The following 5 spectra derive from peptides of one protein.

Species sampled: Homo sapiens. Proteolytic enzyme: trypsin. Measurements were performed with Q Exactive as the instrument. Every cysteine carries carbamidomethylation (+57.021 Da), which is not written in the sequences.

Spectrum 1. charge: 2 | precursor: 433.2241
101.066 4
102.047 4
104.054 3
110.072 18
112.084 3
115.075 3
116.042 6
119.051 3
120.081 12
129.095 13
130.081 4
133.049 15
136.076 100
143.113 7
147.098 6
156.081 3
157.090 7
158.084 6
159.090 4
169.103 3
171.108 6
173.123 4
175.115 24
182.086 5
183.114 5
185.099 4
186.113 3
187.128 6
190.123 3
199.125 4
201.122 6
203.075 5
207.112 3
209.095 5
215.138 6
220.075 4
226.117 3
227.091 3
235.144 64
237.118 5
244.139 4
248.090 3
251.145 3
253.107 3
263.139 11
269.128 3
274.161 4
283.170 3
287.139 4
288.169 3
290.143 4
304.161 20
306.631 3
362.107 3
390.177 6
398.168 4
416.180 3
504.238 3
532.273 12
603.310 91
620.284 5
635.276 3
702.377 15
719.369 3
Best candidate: YVAVEER (high)
Explained peaks: 136.076 immonium Y, 235.144 a2+, 263.139 b2+, 287.139 y2-NH3+, 304.161 y2+, 416.180 y3-NH3+, 532.273 y4+, 603.310 y5+, 702.377 y6+

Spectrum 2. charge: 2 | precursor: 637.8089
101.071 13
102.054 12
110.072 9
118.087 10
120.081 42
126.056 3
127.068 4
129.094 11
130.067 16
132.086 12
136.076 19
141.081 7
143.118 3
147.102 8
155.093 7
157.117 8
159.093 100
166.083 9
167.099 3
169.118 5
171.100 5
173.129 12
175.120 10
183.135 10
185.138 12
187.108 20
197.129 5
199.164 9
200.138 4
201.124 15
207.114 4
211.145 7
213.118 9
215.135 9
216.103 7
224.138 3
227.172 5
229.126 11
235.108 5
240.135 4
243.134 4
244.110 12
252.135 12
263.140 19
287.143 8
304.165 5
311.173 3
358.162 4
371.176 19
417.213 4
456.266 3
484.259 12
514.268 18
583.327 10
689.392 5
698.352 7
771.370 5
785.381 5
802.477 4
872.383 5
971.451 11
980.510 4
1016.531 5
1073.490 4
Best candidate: CPLLVDSEGWV (very high)
Explained peaks: 102.054 immonium E, 118.087 y1+, 159.093 immonium W, 304.165 y2+, 371.176 b3+, 456.266 a4+, 484.259 b4+, 583.327 b5+, 698.352 b6+, 785.381 b7+, 971.451 b9+

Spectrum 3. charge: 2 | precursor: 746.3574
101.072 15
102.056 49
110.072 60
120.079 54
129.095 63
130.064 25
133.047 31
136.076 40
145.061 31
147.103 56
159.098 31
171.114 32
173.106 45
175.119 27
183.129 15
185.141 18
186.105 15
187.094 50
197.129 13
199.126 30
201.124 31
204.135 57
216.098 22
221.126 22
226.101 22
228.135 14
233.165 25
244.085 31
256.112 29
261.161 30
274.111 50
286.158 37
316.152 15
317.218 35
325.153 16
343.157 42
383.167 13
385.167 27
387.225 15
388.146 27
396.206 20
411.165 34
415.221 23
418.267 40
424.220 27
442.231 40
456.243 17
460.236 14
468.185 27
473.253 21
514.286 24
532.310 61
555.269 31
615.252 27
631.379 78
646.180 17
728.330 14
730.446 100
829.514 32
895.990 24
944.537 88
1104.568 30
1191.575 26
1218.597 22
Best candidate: SGENCDVVVNTLGK (very high)
Explained peaks: 102.056 immonium E, 145.061 b2+, 204.135 y2+, 317.218 y3+, 388.146 b4+, 418.267 y4+, 532.310 y5+, 631.379 y6+, 646.180 b6-NH3+, 730.446 y7+, 829.514 y8+, 944.537 y9+, 1104.568 y10+

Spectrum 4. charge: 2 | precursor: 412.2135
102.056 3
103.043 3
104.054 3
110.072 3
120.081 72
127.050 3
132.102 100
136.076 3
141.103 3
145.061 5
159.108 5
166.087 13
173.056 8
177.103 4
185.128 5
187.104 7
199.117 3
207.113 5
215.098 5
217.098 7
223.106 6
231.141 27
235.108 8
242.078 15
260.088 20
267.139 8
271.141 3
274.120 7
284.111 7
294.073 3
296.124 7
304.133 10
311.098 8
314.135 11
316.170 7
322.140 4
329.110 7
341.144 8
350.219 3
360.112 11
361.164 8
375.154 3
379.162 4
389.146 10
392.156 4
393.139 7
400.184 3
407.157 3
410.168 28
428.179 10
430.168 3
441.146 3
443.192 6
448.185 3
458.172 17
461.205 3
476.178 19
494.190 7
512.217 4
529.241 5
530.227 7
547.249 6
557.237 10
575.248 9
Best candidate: DGSFSVVI (high)
Explained peaks: 120.081 immonium F, 132.102 y1+, 145.061 a2+, 173.056 b2+, 207.113 int. SF-CO, 217.098 int. SF-H2O, 235.108 int. SF, 242.078 b3-H2O+, 260.088 b3+, 322.140 int. SFS, 379.162 a4+, 389.146 b4-H2O+, 407.157 b4+, 476.178 b5-H2O+, 494.190 b5+, 575.248 b6-H2O+

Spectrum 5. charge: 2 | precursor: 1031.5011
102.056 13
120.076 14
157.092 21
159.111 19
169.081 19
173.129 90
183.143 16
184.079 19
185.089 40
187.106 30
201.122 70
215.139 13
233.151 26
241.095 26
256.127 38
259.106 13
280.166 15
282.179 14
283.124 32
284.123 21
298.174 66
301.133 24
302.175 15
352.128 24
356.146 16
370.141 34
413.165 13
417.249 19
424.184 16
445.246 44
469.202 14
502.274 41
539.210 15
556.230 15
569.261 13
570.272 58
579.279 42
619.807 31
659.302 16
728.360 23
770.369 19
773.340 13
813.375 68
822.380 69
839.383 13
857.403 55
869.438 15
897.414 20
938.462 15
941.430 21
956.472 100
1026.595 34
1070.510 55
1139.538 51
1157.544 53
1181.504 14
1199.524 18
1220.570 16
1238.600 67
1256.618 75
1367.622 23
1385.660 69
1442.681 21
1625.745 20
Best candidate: SPIFGPEEVNSVEGNSVSIT (very high)
Explained peaks: 102.056 y1-H2O+, 173.129 int. SI-CO, 185.089 b2+, 187.106 int. SV, 201.122 int. SI, 215.139 y2-H2O+, 233.151 y2+, 241.095 int. GNS-H2O, 259.106 int. GNS, 280.166 b3-H2O+, 284.123 int. GPE, 298.174 b3+, 302.175 y3-H2O+, 356.146 int. PEE, 413.165 int. GPEE, 417.249 a4+, 445.246 b4+, 502.274 b5+, 728.360 b7+, 839.383 b8-H2O+, 857.403 b8+, 938.462 b9-H2O+, 956.472 b9+, 1070.510 b10+, 1139.538 b11-H2O+, 1157.544 b11+, 1238.600 b12-H2O+, 1256.618 b12+, 1385.660 b13+, 1442.681 b14+, 1625.745 b16-H2O+

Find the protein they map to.
Polymeric immunoglobulin receptor (PIGR, P01833).

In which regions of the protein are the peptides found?
SPIFGPEEVNSVEGNSVSIT (20-39), SGENCDVVVNTLGK (275-288), DGSFSVVI (305-312), CPLLVDSEGWV (395-405), YVAVEER (559-565).

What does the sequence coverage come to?
A total of 60 of 764 residues (8%).